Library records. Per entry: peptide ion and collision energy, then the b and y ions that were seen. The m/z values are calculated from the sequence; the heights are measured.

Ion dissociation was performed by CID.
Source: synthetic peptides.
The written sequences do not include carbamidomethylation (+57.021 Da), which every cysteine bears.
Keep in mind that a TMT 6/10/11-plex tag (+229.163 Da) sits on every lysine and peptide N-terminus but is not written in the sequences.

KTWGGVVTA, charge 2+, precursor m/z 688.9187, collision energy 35
BEGIN PEAKS
466.292/4% [b4++]
494.803/19% [b5++]
544.337/76% [b6++]
587.428/5% [b1+]
593.871/100% [b7++]
644.395/52% [b8++]
874.555/2% [b3+]
931.577/1% [b4+]
988.598/3% [b5+]
1087.666/9% [b6+]
1186.735/4% [b7+]
END PEAKS

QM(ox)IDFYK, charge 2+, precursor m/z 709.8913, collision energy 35
BEGIN PEAKS
358.229/16% [b1+]
376.276/11% [y1+]
505.264/7% [b2+]
539.339/11% [y2+]
618.348/6% [b3+]
686.407/100% [y3+]
733.375/42% [b4+]
801.434/16% [y4+]
880.444/4% [b5+]
914.518/9% [y5+]
1043.507/8% [b6+]
1061.554/9% [y6+]
END PEAKS

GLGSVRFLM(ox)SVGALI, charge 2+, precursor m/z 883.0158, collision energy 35
BEGIN PEAKS
287.192/1% [b1+]
400.276/4% [b2+]
457.297/2% [b3+]
472.313/1% [y5+]
530.329/2% [b8++]
544.329/2% [b4+]
559.345/2% [y6+]
603.847/4% [b9++]
643.398/2% [b5+]
647.363/8% [b10++]
683.382/8% [y13++]
696.897/22% [b11++]
706.380/1% [y7+]
725.408/23% [b12++]
739.924/3% [y14++]
760.926/79% [b13++]
799.499/4% [b6+]
817.469/100% [b14++]
819.464/4% [y8+]
946.567/1% [b7+]
1059.651/6% [b8+]
1122.634/2% [y10+]
1206.687/3% [b9+]
1221.702/1% [y11+]
1365.756/3% [y13+]
1392.787/3% [b11+]
1520.846/1% [b13+]
END PEAKS

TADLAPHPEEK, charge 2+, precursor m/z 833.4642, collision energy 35
BEGIN PEAKS
331.218/3% [b1+]
376.276/16% [y1+]
402.255/4% [b2+]
434.740/3% [y5++]
468.261/2% [b7++]
483.266/1% [y6++]
505.318/12% [y2+]
517.282/61% [b3+]
575.327/5% [y8++]
581.309/3% [b9++]
630.366/29% [b4+]
632.840/6% [y9++]
634.361/8% [y3+]
645.830/1% [b10++]
668.359/2% [y10++]
701.403/89% [b5+]
731.414/77% [y4+]
798.456/3% [b6+]
868.473/4% [y5+]
935.515/35% [b7+]
965.525/100% [y6+]
1032.568/5% [b8+]
1036.562/17% [y7+]
1149.646/39% [y8+]
1161.610/13% [b9+]
1264.673/6% [y9+]
1290.653/8% [b10+]
1335.711/3% [y10+]
END PEAKS